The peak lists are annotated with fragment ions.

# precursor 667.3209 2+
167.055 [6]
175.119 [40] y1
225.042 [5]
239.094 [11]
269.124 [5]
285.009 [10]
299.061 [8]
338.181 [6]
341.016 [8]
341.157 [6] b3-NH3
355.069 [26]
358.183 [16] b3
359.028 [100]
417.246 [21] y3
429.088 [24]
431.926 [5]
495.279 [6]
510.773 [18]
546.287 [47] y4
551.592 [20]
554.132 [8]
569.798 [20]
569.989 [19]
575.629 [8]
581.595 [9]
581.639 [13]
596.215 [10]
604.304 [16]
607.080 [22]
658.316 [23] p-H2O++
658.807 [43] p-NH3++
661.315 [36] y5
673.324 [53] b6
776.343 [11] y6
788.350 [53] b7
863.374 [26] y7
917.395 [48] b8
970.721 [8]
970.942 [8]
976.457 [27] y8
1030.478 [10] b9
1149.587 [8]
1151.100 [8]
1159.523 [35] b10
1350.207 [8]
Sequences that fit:
1. SNRLSDDEIER	99%
Theoretical neutral mass: 1332.6270 Da; Precursor mass error: +0.2 ppm; Intensity explained: 54%; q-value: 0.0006; Residues the ladder does not order: S1-R3

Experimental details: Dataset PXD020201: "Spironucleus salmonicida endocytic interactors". Sample from Spironucleus salmonicida. The sample: extract: native anti-HA co-immunoprecipitation eluate. Enzymatic digestion was performed using trypsin. Tandem mass spectra were obtained on Orbitrap Fusion Lumos.